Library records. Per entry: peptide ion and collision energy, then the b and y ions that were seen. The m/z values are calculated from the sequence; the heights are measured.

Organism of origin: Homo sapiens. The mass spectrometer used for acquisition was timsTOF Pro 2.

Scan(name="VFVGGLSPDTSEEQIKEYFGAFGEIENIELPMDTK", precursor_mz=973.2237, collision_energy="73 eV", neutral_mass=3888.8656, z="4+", peak_list=[(1472.698, 0.08, "b27^2"), (1415.678, 0.33, "y24^2"), (1189.577, 0.45, "y10"), (1060.531, 0.42, "b11"), (833.407, 0.40, "y7"), (704.365, 0.55, "y6"), (591.281, 0.52, "y5"), (248.160, 1.00, "y2")])

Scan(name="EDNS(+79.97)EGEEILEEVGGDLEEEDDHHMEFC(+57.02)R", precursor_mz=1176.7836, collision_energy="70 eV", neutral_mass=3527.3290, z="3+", peak_list=[(1975.755, 0.28, "y16"), (1918.733, 0.14, "y15"), (1895.743, 0.08, "b17"), (1746.685, 0.22, "y13"), (1667.632, 0.28, "b15"), (1610.610, 0.50, "b14"), (1553.589, 0.06, "b13"), (1504.558, 0.40, "y11"), (1454.521, 0.14, "b12"), (1437.595, 0.29, "y24^2"), (1375.515, 0.31, "y10"), (1344.563, 0.53, "y22^2"), (1325.478, 0.06, "b11"), (1280.042, 0.52, "y21^2"), (1246.473, 0.31, "y9"), (1223.500, 0.40, "y20^2"), (1196.435, 0.13, "b10"), (1166.958, 0.37, "y19^2"), (1131.446, 0.14, "y8"), (1102.436, 0.40, "y18^2"), (1083.351, 0.30, "b9"), (1037.915, 0.49, "y17^2"), (1016.419, 0.94, "y7"), (988.381, 0.48, "y16^2"), (970.267, 0.37, "b8"), (959.870, 0.13, "y15^2"), (879.360, 0.51, "y6"), (873.846, 0.29, "y13^2"), (841.225, 0.15, "b7"), (817.304, 0.46, "y12^2"), (752.783, 0.28, "y11^2"), (742.301, 0.44, "y5"), (688.261, 1.00, "y10^2"), (655.161, 0.32, "b5"), (623.740, 0.37, "y9^2"), (611.261, 0.51, "y4"), (566.227, 0.38, "y8^2"), (508.713, 0.46, "y7^2"), (482.218, 0.37, "y3"), (440.184, 0.29, "y6^2"), (359.120, 0.28, "b3"), (335.150, 0.42, "y2"), (245.077, 0.51, "b2")])

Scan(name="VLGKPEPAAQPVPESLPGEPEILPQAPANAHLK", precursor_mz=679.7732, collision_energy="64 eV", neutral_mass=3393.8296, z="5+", peak_list=[(1781.954, 0.19, "y17"), (1401.785, 0.32, "y13"), (1187.678, 0.35, "b12"), (1046.574, 0.58, "y10"), (991.557, 0.51, "b10"), (991.539, 0.11, "y19^2"), (863.499, 0.27, "b9"), (821.463, 0.56, "y8"), (792.461, 0.67, "b8"), (750.426, 0.61, "y7"), (653.373, 0.50, "y6"), (624.372, 0.69, "b6"), (523.791, 0.52, "y10^2"), (496.282, 0.29, "b10^2"), (495.329, 0.27, "b5"), (397.256, 0.95, "y3"), (375.716, 1.00, "y7^2"), (260.197, 0.60, "y2")])

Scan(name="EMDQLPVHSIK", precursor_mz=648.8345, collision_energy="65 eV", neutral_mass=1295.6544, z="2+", peak_list=[(1036.579, 0.59, "y9"), (921.552, 0.25, "y8"), (793.493, 0.73, "y7"), (680.409, 0.72, "y6"), (583.356, 0.77, "y5"), (504.176, 0.47, "b4"), (484.288, 0.74, "y4"), (347.229, 0.49, "y3"), (261.090, 1.00, "b2")])

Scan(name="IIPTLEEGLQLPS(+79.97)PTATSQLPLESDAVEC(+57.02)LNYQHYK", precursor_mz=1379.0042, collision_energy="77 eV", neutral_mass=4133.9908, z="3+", peak_list=[(1965.901, 0.39, "y16"), (1954.919, 0.56, "y34^2"), (1755.764, 0.19, "y14"), (1740.882, 0.36, "b16"), (1734.805, 0.47, "y30^2"), (1670.284, 0.37, "y29^2"), (1641.773, 0.57, "y28^2"), (1626.722, 0.45, "y13"), (1521.202, 0.46, "y26^2"), (1471.744, 0.58, "b13"), (1464.660, 0.37, "y25^2"), (1424.663, 0.35, "y11"), (1416.133, 0.32, "y24^2"), (1254.557, 0.62, "y9"), (1207.693, 0.82, "b11"), (1125.515, 0.70, "y8"), (1104.026, 0.62, "y18^2"), (1094.609, 0.18, "b10"), (983.454, 0.52, "y16^2"), (966.551, 0.39, "b9"), (965.484, 0.68, "y7"), (853.467, 0.38, "b8"), (852.400, 0.50, "y6"), (813.865, 0.21, "y13^2"), (796.445, 0.29, "b7"), (770.348, 0.39, "y12^2"), (738.357, 0.62, "y5"), (667.403, 0.19, "b6"), (575.294, 0.74, "y4"), (538.360, 0.62, "b5"), (447.235, 1.00, "y3"), (425.276, 0.44, "b4"), (310.176, 0.31, "y2"), (227.175, 0.58, "b2")])

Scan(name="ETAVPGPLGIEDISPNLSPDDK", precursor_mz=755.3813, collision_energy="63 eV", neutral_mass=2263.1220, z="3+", peak_list=[(1499.722, 0.22, "y14"), (1329.617, 0.43, "y12"), (1200.574, 0.24, "y11"), (1085.547, 0.72, "y10"), (972.463, 0.83, "y9"), (935.520, 0.38, "b10"), (932.470, 0.67, "y18^2"), (885.431, 0.35, "y8"), (822.436, 0.47, "b9"), (788.378, 0.18, "y7"), (765.414, 0.42, "b8"), (674.336, 0.47, "y6"), (561.251, 0.88, "y5"), (555.277, 0.65, "b6"), (474.219, 1.00, "y4"), (401.203, 0.60, "b4"), (377.167, 0.72, "y3"), (302.135, 0.78, "b3"), (281.129, 0.39, "y5^2"), (262.140, 0.49, "y2"), (231.098, 0.53, "b2")])

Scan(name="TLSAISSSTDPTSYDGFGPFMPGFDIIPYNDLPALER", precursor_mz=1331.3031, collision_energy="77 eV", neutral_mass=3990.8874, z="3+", peak_list=[(1829.943, 0.41, "y16"), (1753.808, 0.66, "y32^2"), (1732.891, 0.25, "y15"), (1528.801, 0.46, "y13"), (1413.774, 0.34, "y12"), (1300.690, 0.60, "y11"), (1187.605, 1.00, "y10"), (1131.567, 0.44, "y20^2"), (1090.553, 0.30, "y9"), (980.995, 0.51, "y17^2"), (963.463, 0.56, "b10"), (927.489, 0.91, "y8"), (915.475, 0.50, "y16^2"), (838.438, 0.75, "y14^2"), (813.446, 0.44, "y7"), (747.388, 0.80, "b8"), (698.420, 0.53, "y6"), (660.356, 0.58, "b7"), (650.848, 0.73, "y11^2"), (594.306, 0.60, "y10^2"), (585.336, 0.32, "y5"), (573.324, 0.40, "b6"), (486.292, 0.56, "b5"), (417.246, 0.23, "y3"), (373.208, 0.43, "b4"), (302.171, 0.45, "b3"), (215.139, 0.09, "b2")])

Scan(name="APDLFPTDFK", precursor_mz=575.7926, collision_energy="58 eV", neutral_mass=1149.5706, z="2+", peak_list=[(1079.541, 0.06, "y9"), (982.488, 0.32, "y8"), (867.461, 0.15, "y7"), (754.377, 0.39, "y6"), (607.309, 0.96, "y5"), (510.256, 0.29, "y4"), (409.208, 0.39, "y3"), (397.208, 0.25, "b4"), (294.181, 0.70, "y2"), (284.124, 1.00, "b3"), (169.097, 0.16, "b2")])

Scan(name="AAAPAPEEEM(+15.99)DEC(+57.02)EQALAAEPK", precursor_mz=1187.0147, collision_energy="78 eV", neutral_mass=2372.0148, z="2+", peak_list=[(1991.821, 0.44, "y17"), (1858.747, 0.26, "b17"), (1765.725, 0.39, "y15"), (1636.683, 0.18, "y14"), (1546.567, 0.10, "b14"), (1507.640, 0.10, "y13"), (1360.605, 0.33, "y12"), (1245.578, 0.45, "y11"), (1116.535, 0.45, "y10"), (1013.424, 0.42, "b10"), (956.505, 0.47, "y9"), (866.389, 0.52, "b9"), (827.462, 0.28, "y8"), (737.346, 0.70, "b8"), (699.404, 0.61, "y7"), (628.366, 0.52, "y6"), (608.304, 0.60, "b7"), (515.282, 1.00, "y5"), (444.245, 0.77, "y4"), (382.208, 0.47, "b5"), (373.208, 0.55, "y3"), (311.171, 0.69, "b4"), (244.166, 1.00, "y2"), (214.119, 0.09, "b3")])

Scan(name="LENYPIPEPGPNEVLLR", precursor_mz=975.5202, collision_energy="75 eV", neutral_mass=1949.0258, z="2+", peak_list=[(1430.800, 0.70, "y13"), (1333.747, 0.44, "y12"), (1220.663, 0.36, "y11"), (1123.611, 0.18, "y10"), (994.568, 0.70, "y9"), (897.515, 0.16, "y8"), (840.494, 0.33, "y7"), (730.377, 0.49, "b6"), (617.293, 0.72, "b5"), (520.240, 0.51, "b4"), (500.355, 0.44, "y4"), (401.287, 1.00, "y3"), (357.177, 0.60, "b3"), (243.134, 0.40, "b2")])

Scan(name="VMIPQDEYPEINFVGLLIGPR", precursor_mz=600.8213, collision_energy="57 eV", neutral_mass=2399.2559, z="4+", peak_list=[(1429.667, 0.83, "b12"), (1085.647, 0.21, "y10"), (971.604, 0.53, "y9"), (824.535, 0.64, "y8"), (725.467, 0.88, "y7"), (668.445, 0.71, "y6"), (555.361, 0.38, "y5"), (442.277, 0.98, "y4"), (329.193, 0.30, "y3"), (231.116, 1.00, "b2")])

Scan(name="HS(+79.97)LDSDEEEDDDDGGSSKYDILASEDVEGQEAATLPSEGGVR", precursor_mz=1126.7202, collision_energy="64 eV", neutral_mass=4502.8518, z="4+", peak_list=[(1902.258, 0.14, "b35^2"), (1795.192, 0.17, "b33^2"), (1756.277, 0.03, "y34^2"), (1595.604, 0.11, "b29^2"), (1582.470, 0.14, "b13"), (1567.094, 0.15, "b28^2"), (1502.572, 0.13, "b27^2"), (1500.729, 0.07, "y15"), (1467.443, 0.11, "b12"), (1453.038, 0.20, "b26^2"), (1395.525, 0.03, "b25^2"), (1371.686, 0.19, "y14"), (1352.416, 0.14, "b11"), (1331.003, 0.20, "b24^2"), (1287.487, 0.24, "b23^2"), (1251.969, 0.22, "b22^2"), (1237.389, 0.23, "b10"), (1195.427, 0.24, "b21^2"), (1186.606, 0.12, "y12"), (1138.885, 0.10, "b20^2"), (1122.362, 0.08, "b9"), (1057.564, 0.12, "y11"), (999.840, 0.25, "b18^2"), (993.320, 0.16, "b8"), (986.527, 0.19, "y10"), (915.489, 0.40, "y9"), (864.277, 0.17, "b7"), (814.442, 0.36, "y8"), (750.868, 0.18, "y15^2"), (735.234, 0.14, "b6"), (701.358, 1.00, "y7"), (686.347, 0.22, "y14^2"), (604.305, 0.24, "y6"), (533.176, 0.04, "b4"), (517.273, 0.19, "y5"), (493.767, 0.15, "y10^2"), (388.230, 0.32, "y4"), (351.182, 0.25, "y7^2"), (331.209, 0.19, "y3")])

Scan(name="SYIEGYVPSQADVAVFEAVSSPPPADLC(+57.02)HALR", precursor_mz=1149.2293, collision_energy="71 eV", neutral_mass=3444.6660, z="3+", peak_list=[(1965.985, 0.05, "y18"), (1926.912, 0.12, "b18"), (1866.917, 0.22, "y17"), (1855.875, 0.10, "b17"), (1719.848, 0.05, "y16"), (1598.293, 0.34, "y30^2"), (1590.806, 0.30, "y15"), (1579.764, 0.22, "b15"), (1579.742, 0.09, "b30^2"), (1541.751, 0.23, "y29^2"), (1519.769, 0.22, "y14"), (1477.229, 0.24, "y28^2"), (1448.719, 0.34, "y27^2"), (1420.700, 0.23, "y13"), (1367.187, 0.33, "y26^2"), (1333.668, 0.28, "y12"), (1317.653, 1.00, "y25^2"), (1310.590, 0.19, "b12"), (1246.636, 0.28, "y11"), (1161.581, 0.09, "y22^2"), (1149.583, 0.42, "y10"), (1126.062, 0.28, "y21^2"), (1124.526, 0.06, "b10"), (1068.549, 0.18, "y20^2"), (1052.531, 0.31, "y9"), (983.496, 0.43, "y18^2"), (955.478, 0.10, "y8"), (933.962, 0.61, "y17^2"), (909.435, 0.31, "b8"), (884.441, 0.56, "y7"), (860.428, 0.24, "y16^2"), (812.383, 0.48, "b7"), (769.414, 0.54, "y6"), (713.314, 0.85, "b6"), (710.854, 0.24, "y13^2"), (667.338, 0.51, "y12^2"), (656.330, 0.23, "y5"), (623.822, 0.36, "y11^2"), (575.295, 0.36, "y10^2"), (550.251, 0.44, "b5"), (526.769, 0.55, "y9^2"), (496.299, 0.38, "y4"), (493.229, 0.29, "b4"), (478.243, 0.35, "y8^2"), (385.211, 0.34, "y6^2"), (364.187, 0.80, "b3"), (359.240, 0.30, "y3"), (251.103, 0.35, "b2")])